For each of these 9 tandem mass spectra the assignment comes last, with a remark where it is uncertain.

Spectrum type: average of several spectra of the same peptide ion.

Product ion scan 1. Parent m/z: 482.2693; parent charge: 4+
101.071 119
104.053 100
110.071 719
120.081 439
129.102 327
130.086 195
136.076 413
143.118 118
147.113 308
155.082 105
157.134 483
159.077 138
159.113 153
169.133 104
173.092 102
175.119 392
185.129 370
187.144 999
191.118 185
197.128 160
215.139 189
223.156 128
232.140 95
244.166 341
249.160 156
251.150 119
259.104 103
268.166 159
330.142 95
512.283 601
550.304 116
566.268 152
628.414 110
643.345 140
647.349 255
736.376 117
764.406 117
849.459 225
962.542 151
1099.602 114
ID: IATIASGNVHIISHPGNPK 99%
Species: Escherichia coli; Residues whose order the peaks leave open: I1-A2, T3-I4, A5-V9, S13-H14, P15-N17
Peak annotations:
mz,ion
110.071,immonium H
129.102,y1-H2O
130.086,y1-NH3
147.113,y1
155.082,internal-PG
157.134,a2
159.077,internal-AS
173.092,internal-AT
185.129,b2
187.144,internal-TI-CO
197.128,internal-TI-H2O
215.139,internal-TI
223.156,internal-HI-CO
244.166,y2
251.150,internal-HI
259.104,internal-SGN
268.166,b3-H2O
330.142,internal-ASGN
512.283,y5
550.304,y10^2
736.376,y7
764.406,y15^2
849.459,y8
962.542,y9
1099.602,y10

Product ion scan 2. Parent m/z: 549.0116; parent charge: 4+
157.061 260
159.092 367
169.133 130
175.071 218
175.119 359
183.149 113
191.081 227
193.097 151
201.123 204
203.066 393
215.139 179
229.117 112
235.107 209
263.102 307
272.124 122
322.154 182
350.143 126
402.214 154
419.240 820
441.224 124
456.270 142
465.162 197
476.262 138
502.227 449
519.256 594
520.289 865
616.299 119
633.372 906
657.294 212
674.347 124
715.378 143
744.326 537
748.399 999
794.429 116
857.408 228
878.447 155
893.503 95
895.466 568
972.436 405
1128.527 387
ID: KFEN[Deamidated]PVYWGVDLSSEHER 90%
Species: Escherichia coli; Residues whose order the peaks leave open: K1-W8, G9-V10, S14-E15, H16-E17
Peak annotations:
mz,ion
159.092,immonium W
175.119,y1
272.124,internal-GVD
441.224,y3
502.227,b4-H2O
657.294,y5
744.326,y6
857.408,y7
972.436,y8
1128.527,y10

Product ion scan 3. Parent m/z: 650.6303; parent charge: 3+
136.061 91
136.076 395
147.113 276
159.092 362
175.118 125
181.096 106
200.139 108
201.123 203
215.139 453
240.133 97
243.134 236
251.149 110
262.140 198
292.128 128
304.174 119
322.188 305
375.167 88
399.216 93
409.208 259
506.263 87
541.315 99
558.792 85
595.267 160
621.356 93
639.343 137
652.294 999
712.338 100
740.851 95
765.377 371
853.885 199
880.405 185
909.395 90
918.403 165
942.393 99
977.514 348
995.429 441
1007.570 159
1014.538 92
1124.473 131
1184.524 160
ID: IEKGPN[Deamidated]WEDDLGGEFDK 99%
Species: Escherichia coli; Residues whose order the peaks leave open: I1-E2, K3-W7, G13-E14
Peak annotations:
mz,ion
147.113,y1
159.092,immonium W
215.139,a2
243.134,b2
262.140,y2
409.208,y3
595.267,y5
652.294,y6
765.377,y7
880.405,y8
995.429,y9
1124.473,y10

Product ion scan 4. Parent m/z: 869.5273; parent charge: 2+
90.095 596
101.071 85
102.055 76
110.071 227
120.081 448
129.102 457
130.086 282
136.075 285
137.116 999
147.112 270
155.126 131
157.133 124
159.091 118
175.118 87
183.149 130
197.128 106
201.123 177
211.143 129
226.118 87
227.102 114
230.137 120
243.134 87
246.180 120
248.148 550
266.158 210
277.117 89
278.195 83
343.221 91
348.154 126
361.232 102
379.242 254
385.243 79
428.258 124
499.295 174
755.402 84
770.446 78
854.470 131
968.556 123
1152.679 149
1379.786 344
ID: IDAILVDRLAALDLVK 60% or something unlisted 40%
Peak annotations:
mz,ion
129.102,y1-H2O
130.086,y1-NH3
147.112,y1
201.123,a2
246.180,y2
1379.786,b13

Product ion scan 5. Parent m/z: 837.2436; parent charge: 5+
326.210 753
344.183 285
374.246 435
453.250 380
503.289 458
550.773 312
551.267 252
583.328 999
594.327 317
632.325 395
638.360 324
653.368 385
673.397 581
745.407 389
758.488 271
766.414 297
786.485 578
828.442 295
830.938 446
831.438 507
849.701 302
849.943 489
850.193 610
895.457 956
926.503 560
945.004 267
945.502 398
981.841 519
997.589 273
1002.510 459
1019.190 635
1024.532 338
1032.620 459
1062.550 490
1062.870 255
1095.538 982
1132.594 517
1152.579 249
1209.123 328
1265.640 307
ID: ILFLEGLPN[Deamidated]LQDLGKLNIGEDVEEMLRSDLALELDGAK 55% or ILFLEGLPNLQDLGKLN[Deamidated]IGEDVEEMLRSDLALELDGAK 30%
Too few site-determining ions to place the modification firmly.
Species: Escherichia coli
Peak annotations, assuming the first:
mz,ion
374.246,b3
503.289,y5
632.325,y6
673.397,b6
745.407,y7
758.488,a7
766.414,y14^2
786.485,b7
830.938,y15^2
831.438,y15^2 iso1
895.457,y16^2
945.004,y17^2
945.502,y17^2 iso1
981.841,y27^3
1002.510,y18^2
1024.532,y28^3
1095.538,y20^2
1209.123,y22^2
1265.640,y23^2

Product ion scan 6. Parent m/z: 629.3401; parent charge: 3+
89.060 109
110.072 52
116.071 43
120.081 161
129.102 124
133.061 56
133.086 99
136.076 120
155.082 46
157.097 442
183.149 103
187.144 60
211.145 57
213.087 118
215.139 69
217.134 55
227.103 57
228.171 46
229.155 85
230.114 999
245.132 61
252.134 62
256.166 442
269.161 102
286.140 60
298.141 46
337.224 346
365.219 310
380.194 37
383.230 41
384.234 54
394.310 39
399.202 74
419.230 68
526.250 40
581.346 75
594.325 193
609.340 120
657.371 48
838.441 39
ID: ITPEALDAAVTFFLQHL 60% or something unlisted 40%
Peak annotations:
mz,ion
110.072,immonium H
120.081,immonium F
187.144,a2
215.139,b2
269.161,y2
380.194,y3-NH3
657.371,y5

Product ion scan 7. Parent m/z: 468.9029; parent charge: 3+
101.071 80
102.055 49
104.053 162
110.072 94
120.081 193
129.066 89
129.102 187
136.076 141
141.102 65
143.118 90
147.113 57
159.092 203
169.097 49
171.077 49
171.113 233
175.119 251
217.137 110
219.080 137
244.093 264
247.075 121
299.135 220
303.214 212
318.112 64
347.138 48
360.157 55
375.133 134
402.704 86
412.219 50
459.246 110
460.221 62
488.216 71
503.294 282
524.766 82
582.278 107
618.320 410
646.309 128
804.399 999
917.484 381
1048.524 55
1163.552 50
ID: IGAN[Deamidated]MIWDAEKR 99%
Species: Escherichia coli; Residues whose order the peaks leave open: A9-E10
Peak annotations:
mz,ion
101.071,internal-GA-CO
102.055,immonium E
104.053,immonium M
129.066,internal-GA
143.118,a2
159.092,immonium W
171.113,b2
175.119,y1
219.080,internal-N[Deamidated]M-CO
244.093,internal-GAN[Deamidated]
247.075,internal-N[Deamidated]M
303.214,y2
318.112,internal-AN[Deamidated]M
360.157,internal-N[Deamidated]MI
375.133,internal-GAN[Deamidated]M
402.704,y6^2
459.246,y7^2
460.221,a5
488.216,b5
503.294,y4
524.766,y8^2
582.278,y9^2
618.320,y5
646.309,y11^2
804.399,y6
917.484,y7
1048.524,y8
1163.552,y9

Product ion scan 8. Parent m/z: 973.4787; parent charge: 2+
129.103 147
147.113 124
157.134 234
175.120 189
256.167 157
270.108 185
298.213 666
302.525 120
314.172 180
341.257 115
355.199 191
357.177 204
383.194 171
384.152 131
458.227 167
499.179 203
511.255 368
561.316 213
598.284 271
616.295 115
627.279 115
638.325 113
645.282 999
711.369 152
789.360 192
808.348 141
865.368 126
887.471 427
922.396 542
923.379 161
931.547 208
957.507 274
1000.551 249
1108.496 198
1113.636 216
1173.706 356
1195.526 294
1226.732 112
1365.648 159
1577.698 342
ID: IALAPDGLSSVGGYPGNDDK 99%
Species: Escherichia coli; Residues whose order the peaks leave open: I1-L3, P5-D6, G7-L8, S10-V11, P15-D19
Peak annotations:
mz,ion
129.103,y1-H2O
147.113,y1
157.134,a2
256.167,internal-ALA
270.108,internal-PDG
298.213,b3
383.194,internal-PDGL
384.152,internal-PGND
499.179,internal-PGNDD
627.279,y6-H2O
645.282,y6
789.360,y16^2
808.348,y7
865.368,y8
922.396,y9
1108.496,y11
1195.526,y12
1365.648,y14
1577.698,y16

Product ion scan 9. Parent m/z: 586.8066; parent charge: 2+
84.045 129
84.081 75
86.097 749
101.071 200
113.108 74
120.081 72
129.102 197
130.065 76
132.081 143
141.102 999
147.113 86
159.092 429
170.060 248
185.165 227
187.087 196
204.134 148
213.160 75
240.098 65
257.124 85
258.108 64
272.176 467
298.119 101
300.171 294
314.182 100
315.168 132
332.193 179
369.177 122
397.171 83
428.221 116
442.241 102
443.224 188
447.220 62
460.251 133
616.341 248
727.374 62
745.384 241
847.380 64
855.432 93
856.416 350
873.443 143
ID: IWQEGVQQGK 99%
Species: Escherichia coli; Residues whose order the peaks leave open: I1-W2, G5-V6
Peak annotations:
mz,ion
84.045,immonium E-H2O
84.081,immonium K-NH3
86.097,immonium L/I
101.071,immonium Q
129.102,y1-H2O
147.113,y1
159.092,immonium W
204.134,y2
240.098,internal-QE-H2O
257.124,internal-QQ
258.108,internal-QE
272.176,a2
300.171,b2
314.182,y3-H2O
315.168,y3-NH3
332.193,y3
442.241,y4-H2O
443.224,y4-NH3
460.251,y4
616.341,y6
727.374,y7-H2O
745.384,y7
855.432,y8-H2O
856.416,y8-NH3
873.443,y8

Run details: Origin (species): Escherichia coli. Tandem mass spectra were obtained by HCD.